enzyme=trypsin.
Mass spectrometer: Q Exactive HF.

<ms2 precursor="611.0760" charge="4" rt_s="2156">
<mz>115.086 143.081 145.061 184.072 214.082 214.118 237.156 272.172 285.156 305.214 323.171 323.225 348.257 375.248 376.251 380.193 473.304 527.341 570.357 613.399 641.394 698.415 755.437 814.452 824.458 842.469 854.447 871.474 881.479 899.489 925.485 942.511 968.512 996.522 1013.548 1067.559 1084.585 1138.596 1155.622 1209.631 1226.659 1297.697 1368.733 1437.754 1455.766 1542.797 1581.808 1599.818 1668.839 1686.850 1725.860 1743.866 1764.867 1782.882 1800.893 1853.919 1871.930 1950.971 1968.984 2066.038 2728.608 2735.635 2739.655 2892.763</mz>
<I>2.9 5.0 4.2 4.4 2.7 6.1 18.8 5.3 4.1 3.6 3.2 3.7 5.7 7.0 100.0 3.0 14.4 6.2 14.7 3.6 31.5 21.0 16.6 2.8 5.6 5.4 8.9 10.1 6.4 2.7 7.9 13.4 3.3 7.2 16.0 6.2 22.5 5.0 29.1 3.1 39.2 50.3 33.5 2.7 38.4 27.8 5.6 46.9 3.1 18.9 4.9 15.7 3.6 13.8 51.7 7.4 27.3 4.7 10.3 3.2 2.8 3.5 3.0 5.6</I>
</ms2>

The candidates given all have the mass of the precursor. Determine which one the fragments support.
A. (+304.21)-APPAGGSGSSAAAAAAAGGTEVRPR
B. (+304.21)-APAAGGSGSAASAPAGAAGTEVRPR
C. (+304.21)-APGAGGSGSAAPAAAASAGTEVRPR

Choice A, (+304.21)-APPAGGSGSSAAAAAAAGGTEVRPR. b and y ions with a match: 28 for A, 9 for B and 7 for C.

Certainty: high, 99%
Assignments: [(115.086, "AA-CO internal"), (143.081, "AA internal"), (145.061, "GS internal"), (214.118, "AAA internal"), (272.172, "y2"), (285.156, "AAAA internal"), (305.214, "cleaved tag"), (323.171, "PPAG internal"), (348.257, "a1"), (376.251, "b1"), (380.193, "PPAGG internal"), (473.304, "b2"), (527.341, "y4"), (570.357, "b3"), (613.399, "a4"), (641.394, "b4"), (698.415, "b5"), (755.437, "b6"), (814.452, "y7"), (824.458, "b7-H2O"), (842.469, "b7"), (854.447, "y8-NH3"), (871.474, "y8"), (881.479, "b8-H2O"), (899.489, "b8"), (925.485, "y9-NH3"), (942.511, "y9"), (968.512, "b9-H2O"), (996.522, "y10-NH3"), (1013.548, "y10"), (1067.559, "y11-NH3"), (1084.585, "y11"), (1138.596, "y12-NH3"), (1155.622, "y12"), (1209.631, "y13-NH3"), (1226.659, "y13"), (1297.697, "y14"), (1368.733, "y15"), (1437.754, "y16-H2O"), (1455.766, "y16"), (1542.797, "y17"), (1581.808, "y18-H2O"), (1599.818, "y18"), (1668.839, "y19-H2O"), (1686.850, "y19"), (1725.860, "y20-H2O"), (1743.866, "y20"), (1782.882, "y21-H2O"), (1800.893, "y21"), (1853.919, "y22-H2O"), (1871.930, "y22"), (1950.971, "y23-H2O"), (1968.984, "y23"), (2066.038, "y24")]